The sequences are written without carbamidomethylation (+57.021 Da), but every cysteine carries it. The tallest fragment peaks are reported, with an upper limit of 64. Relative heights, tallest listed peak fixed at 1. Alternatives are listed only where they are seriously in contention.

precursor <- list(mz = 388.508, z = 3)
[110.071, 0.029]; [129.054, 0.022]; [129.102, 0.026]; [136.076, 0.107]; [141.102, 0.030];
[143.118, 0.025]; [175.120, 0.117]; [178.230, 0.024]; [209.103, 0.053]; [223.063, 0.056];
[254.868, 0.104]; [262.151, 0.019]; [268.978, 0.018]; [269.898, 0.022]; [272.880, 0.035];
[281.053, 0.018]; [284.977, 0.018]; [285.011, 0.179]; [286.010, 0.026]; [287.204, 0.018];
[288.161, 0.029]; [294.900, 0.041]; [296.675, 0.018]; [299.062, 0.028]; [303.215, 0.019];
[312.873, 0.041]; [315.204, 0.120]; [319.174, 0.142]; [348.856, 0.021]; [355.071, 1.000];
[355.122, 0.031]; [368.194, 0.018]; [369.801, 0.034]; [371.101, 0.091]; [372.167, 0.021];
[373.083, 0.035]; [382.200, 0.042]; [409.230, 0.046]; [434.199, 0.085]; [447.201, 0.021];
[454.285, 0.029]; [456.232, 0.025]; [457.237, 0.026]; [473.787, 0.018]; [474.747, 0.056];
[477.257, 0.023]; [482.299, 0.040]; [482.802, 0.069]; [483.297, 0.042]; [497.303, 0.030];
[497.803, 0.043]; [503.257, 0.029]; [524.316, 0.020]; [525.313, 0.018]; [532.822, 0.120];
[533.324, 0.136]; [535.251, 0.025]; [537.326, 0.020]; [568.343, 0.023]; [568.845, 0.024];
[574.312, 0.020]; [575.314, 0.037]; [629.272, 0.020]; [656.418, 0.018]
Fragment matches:
175.120 y1
262.151 y2
319.174 y3
434.199 y4
535.251 y5
372.167 b3
629.272 b6
110.071 H immonium
136.076 Y immonium
Candidate sequences:
#1 YAHAGETDGSR, 99%
Modified residues: none
Elemental formula: C47H70N16O19
Monoisotopic mass: 1162.5003 Da
Explained intensity: 15%
Organism: Mus musculus
Neutral mass: 1162.502 Da

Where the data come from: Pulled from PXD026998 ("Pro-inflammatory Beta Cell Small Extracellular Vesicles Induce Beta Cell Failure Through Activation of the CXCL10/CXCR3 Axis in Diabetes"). The sample was prepared from Mus musculus. Conditions of this sample: strain: MIN6; material: small extracellular vesicles from beta cells. The peptides result from digestion with trypsin. Mass spectrometer: Orbitrap Fusion Lumos. Fragmentation method: HCD.